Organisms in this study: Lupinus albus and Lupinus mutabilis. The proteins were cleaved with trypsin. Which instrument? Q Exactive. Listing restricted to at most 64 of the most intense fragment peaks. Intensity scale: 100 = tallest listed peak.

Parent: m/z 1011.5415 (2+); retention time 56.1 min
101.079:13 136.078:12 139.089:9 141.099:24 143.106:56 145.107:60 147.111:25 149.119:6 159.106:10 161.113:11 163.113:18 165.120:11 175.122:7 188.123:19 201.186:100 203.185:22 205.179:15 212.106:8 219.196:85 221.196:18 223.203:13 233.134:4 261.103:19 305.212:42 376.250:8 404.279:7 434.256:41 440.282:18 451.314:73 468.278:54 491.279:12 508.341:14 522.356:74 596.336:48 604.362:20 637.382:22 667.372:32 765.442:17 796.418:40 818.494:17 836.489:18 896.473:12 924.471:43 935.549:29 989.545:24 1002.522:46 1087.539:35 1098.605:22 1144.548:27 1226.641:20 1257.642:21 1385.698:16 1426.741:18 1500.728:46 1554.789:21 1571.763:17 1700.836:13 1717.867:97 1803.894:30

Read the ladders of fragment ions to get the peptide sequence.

Converting the precursor at m/z 1011.5415 (2+) to neutral mass gives 2021.068 Da.

Reading from the C-terminal end, the y series starts at water plus a proton (19.018):
y1 451.314: +432.296 = K(+304.21)
y2 522.356: +71.042 = A
y3 637.382: +115.026 = D
y4 765.442: +128.060 = Q
y6 935.549: +170.107 = perhaps A + V, or G + L/I (order unknown)
y7 1098.605: +163.056 = Y
y(n) 1426.741: +328.136 = a gap of unknown composition
y(n) 1554.789: +128.048 = Q
How far from the last y ion to MH+? 467.29 = Y with the terminal +304.21

b series, read from the N-terminus, starting from a proton (1.007):
b1 468.278: +467.271 = Y with the terminal +304.21
b2 596.336: +128.058 = Q
b3 667.372: +71.036 = A
b4 796.418: +129.046 = E
b5 924.471: +128.053 = Q
b6 1087.539: +163.068 = Y
b7 1144.548: +57.009 = G
b8 1257.642: +113.094 = L/I
b9 1385.698: +128.056 = Q
b10 1500.728: +115.030 = D
b11 1571.763: +71.035 = A
MH+ less water exceeds the last b ion by 432.30, corresponding to K(+304.21)

The peptide comes out as [iTRAQ8plex]-YQAEQYGLQDAK[iTRAQ8plex], calculated mass 2021.068 Da. The ladders do not distinguish L from I.

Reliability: 99%
Interpreted peaks: 522.356 (y2), 451.314 (y1), 468.278 (b1), 596.336 (b2), 1002.522 (parent-H2O^2), 1500.728 (b10), 924.471 (b5), 305.212 (whole tag), 796.418 (b4), 1087.539 (b6), 667.372 (b3), 935.549 (y6), 1144.548 (b7), 1098.605 (y7), 637.382 (y3), 1257.642 (b8), 1554.789 (y11), 1426.741 (y10), 440.282 (a1), 765.442 (y4), 1571.763 (b11), 1385.698 (b9), 896.473 (a5), 136.078 (Y immonium)